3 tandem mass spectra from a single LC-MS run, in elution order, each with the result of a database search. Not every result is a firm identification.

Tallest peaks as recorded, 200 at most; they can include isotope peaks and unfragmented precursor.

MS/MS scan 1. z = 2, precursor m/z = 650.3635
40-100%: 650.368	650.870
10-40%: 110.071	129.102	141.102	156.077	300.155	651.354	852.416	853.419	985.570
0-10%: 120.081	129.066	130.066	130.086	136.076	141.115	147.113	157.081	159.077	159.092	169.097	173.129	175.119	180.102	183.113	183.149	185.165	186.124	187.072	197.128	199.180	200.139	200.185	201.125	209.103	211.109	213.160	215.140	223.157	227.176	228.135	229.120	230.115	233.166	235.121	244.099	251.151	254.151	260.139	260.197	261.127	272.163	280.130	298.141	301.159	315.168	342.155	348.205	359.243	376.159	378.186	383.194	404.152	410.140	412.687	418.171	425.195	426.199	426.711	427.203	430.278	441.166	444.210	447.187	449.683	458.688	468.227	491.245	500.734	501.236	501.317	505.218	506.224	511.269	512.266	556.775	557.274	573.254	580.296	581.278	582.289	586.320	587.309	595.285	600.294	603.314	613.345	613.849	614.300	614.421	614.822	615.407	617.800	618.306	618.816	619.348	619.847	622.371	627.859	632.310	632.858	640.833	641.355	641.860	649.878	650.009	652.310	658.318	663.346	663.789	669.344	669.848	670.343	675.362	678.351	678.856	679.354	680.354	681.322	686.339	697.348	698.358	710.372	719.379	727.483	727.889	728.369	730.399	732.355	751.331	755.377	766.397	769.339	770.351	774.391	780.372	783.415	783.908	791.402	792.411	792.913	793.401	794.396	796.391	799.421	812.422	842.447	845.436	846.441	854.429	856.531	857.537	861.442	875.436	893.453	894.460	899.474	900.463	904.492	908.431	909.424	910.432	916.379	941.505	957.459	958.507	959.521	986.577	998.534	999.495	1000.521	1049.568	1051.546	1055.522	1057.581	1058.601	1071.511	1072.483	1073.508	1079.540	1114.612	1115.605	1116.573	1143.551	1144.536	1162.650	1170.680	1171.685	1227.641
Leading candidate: K(+57.02)EEELLAALAR 25% / (+57.02)-KEEELLAALAR 10% / something else 65%
The site of the modification is ambiguous.
Peak labels for the leading candidate:
175.119 y_1
298.141 b_2-NH3
315.168 b_2
359.243 y_3
430.278 y_4
444.210 b_3
501.317 y_5
573.254 b_4
641.860 parent-NH3^2+
650.368 parent^2+
650.870 parent^2+ M+1
686.339 b_5
727.483 y_7
799.421 b_6
856.531 y_8
857.537 y_8 M+1
941.505 b_8
985.570 y_9
986.577 y_9 M+1
1114.612 y_10

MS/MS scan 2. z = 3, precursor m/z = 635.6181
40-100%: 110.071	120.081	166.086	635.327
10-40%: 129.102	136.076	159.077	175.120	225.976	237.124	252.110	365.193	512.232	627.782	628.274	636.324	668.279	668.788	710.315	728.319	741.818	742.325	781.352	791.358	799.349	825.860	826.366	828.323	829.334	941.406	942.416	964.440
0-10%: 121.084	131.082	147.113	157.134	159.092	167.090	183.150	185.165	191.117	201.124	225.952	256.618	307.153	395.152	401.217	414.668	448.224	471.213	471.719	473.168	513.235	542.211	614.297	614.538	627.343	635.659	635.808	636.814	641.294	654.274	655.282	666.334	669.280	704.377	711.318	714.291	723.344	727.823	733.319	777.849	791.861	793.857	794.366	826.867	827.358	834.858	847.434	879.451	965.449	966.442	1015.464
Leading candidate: HNLM(+15.99)SDNLPC(+57.02)HFVSAF 99%
Modified residues: oxidation on M4 and carbamidomethylation on C10
Mass error: -1.1 ppm
Backbone bonds with an ion: 11 of 15
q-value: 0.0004
Residues whose order the peaks leave open: H1-N2, S5-D6, P9-H11
Peak labels:
110.071 immonium H
120.081 immonium F
121.084 immonium F M+1
131.082 int. SA-CO
159.077 int. SA
166.086 y_1
167.090 y_1 M+1
237.124 y_2
252.110 b_2
256.618 b_4^2+
365.193 b_3
395.152 int. PC(+57.02)H
414.668 b_7^2+
471.213 b_8^2+
471.719 b_8^2+ M+1
512.232 b_4
513.235 b_4 M+1
668.279 b_11^2+
714.291 b_6
728.319 int. PC(+57.02)HFVS
741.818 b_12^2+
742.325 b_12^2+ M+1
791.358 b_13^2+
791.861 b_13^2+ M+1
825.860 b_14-H2O^2+
826.366 b_14-H2O^2+ M+1
826.867 b_14-H2O^2+ M+2
827.358 y_14^2+
828.323 b_7
834.858 b_14^2+
941.406 b_8
942.416 b_8 M+1
964.440 y_8
965.449 y_8 M+1

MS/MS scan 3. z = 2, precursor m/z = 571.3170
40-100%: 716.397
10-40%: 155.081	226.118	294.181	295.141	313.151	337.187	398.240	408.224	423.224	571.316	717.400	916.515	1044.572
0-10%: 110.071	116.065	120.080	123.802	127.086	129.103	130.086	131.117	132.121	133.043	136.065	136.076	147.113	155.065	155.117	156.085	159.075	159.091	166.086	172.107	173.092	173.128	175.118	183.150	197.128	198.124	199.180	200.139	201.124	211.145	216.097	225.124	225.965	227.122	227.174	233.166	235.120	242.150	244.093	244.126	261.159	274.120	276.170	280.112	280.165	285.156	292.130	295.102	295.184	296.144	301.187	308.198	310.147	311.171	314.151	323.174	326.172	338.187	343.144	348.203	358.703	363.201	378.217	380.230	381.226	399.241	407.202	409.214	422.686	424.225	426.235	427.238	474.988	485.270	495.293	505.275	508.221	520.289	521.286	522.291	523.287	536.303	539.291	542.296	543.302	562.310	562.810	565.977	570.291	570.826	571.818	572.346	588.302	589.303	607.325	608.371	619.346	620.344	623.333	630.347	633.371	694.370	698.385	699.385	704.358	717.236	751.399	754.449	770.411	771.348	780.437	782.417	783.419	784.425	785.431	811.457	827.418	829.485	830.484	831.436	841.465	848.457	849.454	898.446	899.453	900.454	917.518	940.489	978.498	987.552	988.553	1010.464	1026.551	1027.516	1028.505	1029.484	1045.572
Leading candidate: PGASLPPLDFK 99%
Modified residues: none
Mass error: +1.3 ppm
Backbone bonds with an ion: 9 of 10
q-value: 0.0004
Residues whose order the peaks leave open: L8-D9
Peak labels:
120.080 immonium F
127.086 a_2
129.103 y_1-H2O
130.086 y_1-NH3
147.113 y_1
155.081 b_2
156.085 b_2 M+1
159.075 int. AS
173.128 int. SL-CO
183.150 int. LP-CO
198.124 a_3
201.124 int. SL
211.145 int. LP
216.097 int. GAS
226.118 b_3
227.122 b_3 M+1
276.170 y_2-H2O
285.156 a_4
294.181 y_2
295.141 b_4-H2O
295.184 y_2 M+1
296.144 b_4-H2O M+1
308.198 int. LPP
313.151 b_4
314.151 b_4 M+1
326.172 int. PLD
358.703 y_6^2+
398.240 a_5
399.241 a_5 M+1
408.224 b_5-H2O
423.224 int. PPLD
424.225 int. PPLD M+1
426.235 b_5
427.238 b_5 M+1
485.270 y_9-H2O^2+
495.293 a_6
505.275 b_6-H2O
522.291 y_4
523.287 b_6
562.310 parent-H2O^2+
562.810 parent-H2O^2+ M+1
570.291 int. PPLDF
571.316 parent^2+
571.818 parent^2+ M+1
619.346 y_5
620.344 y_5 M+1
698.385 y_6-H2O
699.385 y_6-H2O M+1
716.397 y_6
717.400 y_6 M+1
829.485 y_7
830.484 y_7 M+1
848.457 b_9
849.454 b_9 M+1
916.515 y_8
917.518 y_8 M+1
987.552 y_9
988.553 y_9 M+1
1044.572 y_10
1045.572 y_10 M+1

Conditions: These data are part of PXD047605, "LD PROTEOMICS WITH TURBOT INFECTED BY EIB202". Organism: Scophthalmus maximus. The sample: material: liver lipid droplets; time: 48 hours post-injection; treatment: PBS injection (control). The digest was prepared with trypsin. Instrument: Q Exactive HF, HCD.